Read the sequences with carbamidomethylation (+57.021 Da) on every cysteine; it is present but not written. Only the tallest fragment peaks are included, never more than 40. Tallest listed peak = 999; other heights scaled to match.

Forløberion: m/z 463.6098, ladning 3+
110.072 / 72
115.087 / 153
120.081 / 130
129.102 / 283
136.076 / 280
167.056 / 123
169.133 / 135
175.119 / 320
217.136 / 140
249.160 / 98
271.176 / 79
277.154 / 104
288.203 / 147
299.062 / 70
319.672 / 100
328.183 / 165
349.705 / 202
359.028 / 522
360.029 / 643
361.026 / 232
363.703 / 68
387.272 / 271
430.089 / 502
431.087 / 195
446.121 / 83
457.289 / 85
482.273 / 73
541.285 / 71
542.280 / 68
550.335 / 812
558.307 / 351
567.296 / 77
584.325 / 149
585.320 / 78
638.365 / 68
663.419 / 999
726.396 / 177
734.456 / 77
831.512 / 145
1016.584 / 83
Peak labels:
mz,ion
663.419,y5
550.335,y4
558.307,b5
175.119,y1
136.076,Imm-Y
387.272,y3
726.396,b7
328.183,b6 2+
288.203,y2
831.512,y7
217.136,a2
277.154,int. LY
319.672,b6-NH3 2+
249.160,int. LY-CO
1016.584,y9
271.176,y2-NH3
734.456,y6
541.285,b5-NH3
638.365,y11 2+
363.703,b7 2+
Candidates: {"IMKANPALYVLR": "99%"}
Mods: none | Chemical formula: C64H109N17O15S | Mass error: +4.7 ppm | Intensity explained: 54% | Cleavages seen: 9 of 11 | Taxon: Homo sapiens | Neutral mass: 1387.808 Da | Order not shown by the fragments: M2-K3, A4-N5

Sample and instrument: Species: Homo sapiens. Sample conditions: strain: HEK293T; material: cells. Protease for the digest: trypsin. Note that fragmentation was by HCD.